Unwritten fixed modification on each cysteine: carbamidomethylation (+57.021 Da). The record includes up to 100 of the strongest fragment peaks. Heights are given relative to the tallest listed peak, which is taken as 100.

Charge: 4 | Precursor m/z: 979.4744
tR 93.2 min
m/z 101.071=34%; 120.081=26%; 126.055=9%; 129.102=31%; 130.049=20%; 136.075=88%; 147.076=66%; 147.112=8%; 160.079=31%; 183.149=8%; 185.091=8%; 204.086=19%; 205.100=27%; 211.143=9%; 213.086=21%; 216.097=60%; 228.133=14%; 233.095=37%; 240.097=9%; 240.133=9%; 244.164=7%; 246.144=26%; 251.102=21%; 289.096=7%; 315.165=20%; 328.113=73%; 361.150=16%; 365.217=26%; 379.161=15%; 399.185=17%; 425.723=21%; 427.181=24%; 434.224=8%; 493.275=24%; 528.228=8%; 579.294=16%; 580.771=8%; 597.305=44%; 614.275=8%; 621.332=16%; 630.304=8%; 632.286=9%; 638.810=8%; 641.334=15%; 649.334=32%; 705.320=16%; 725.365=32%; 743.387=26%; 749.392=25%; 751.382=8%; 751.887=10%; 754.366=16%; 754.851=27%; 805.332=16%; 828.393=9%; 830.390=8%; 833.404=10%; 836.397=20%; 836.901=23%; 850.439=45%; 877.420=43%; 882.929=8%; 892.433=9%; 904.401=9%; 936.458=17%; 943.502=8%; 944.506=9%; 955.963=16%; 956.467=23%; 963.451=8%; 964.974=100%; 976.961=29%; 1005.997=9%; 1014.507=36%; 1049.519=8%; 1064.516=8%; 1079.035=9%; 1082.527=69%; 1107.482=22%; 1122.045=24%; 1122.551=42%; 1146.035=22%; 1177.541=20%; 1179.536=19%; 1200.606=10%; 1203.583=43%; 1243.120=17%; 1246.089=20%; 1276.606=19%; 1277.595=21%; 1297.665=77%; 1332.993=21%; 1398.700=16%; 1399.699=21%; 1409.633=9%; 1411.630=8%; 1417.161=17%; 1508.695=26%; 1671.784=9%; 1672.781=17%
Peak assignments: 147.076 [y1], 246.144 [y2], 434.224 [y4], 1200.606 [y11], 1297.665 [y12], 649.334 [y12++], 1398.700 [y13], 936.458 [y18++], 964.974 [y19++], 1014.507 [y20++], 1122.045 [y22++], 1203.583 [y23++], 233.095 [b2], 597.305 [b6], 725.365 [b7], 1082.527 [b10], 1409.633 [b13], 1508.695 [b14], 130.049 [y1-NH3], 228.133 [y2-H2O], 315.165 [y3-H2O], 877.420 [y17-NH3++], 955.963 [y19-H2O++], 956.467 [y19-NH3++], 1005.997 [y20-NH3++], 579.294 [b6-H2O], 1064.516 [b10-H2O], 1276.606 [b12-H2O], 205.100 [a2], 185.091 [PD-CO internal], 213.086 [PD internal], 216.097 [SQ internal], 251.102 [YS internal], 328.113 [PDD internal], 361.150 [YSQ-H2O internal], 365.217 [PPGI internal], 379.161 [YSQ internal], 427.181 [PDDV internal], 493.275 [PPGIQ internal], 621.332 [PPGIQQ internal], 101.071 [Q immonium], 136.075 [Y immonium], 1122.551 [y22++ M+1], 1399.699 [y13 M+1]
ID: MTPPGIQQQTPDDVYSQVGTVSADTPPPHHGLQTSVQ via the M+1 peak
Estimated probability: 90%
Mods: none
Chemical formula: C168H261N47O59S
Calculated mass: 3912.8588 Da
Neutral mass: 3913.868 Da (M+1 peak)
Order not fixed by the main ion series: M1-T2, P3-I6, Q8-T10, P11-D13, S16-Q17, T20-D24, P27-Q33, T34-S35

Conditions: In terms of species, the sample is from Homo sapiens. Experimental condition: method: strong cation exchange fractionation; extract: strong cation exchange peptide fraction; fraction: SCX fraction 4. Method used for fragmentation: HCD.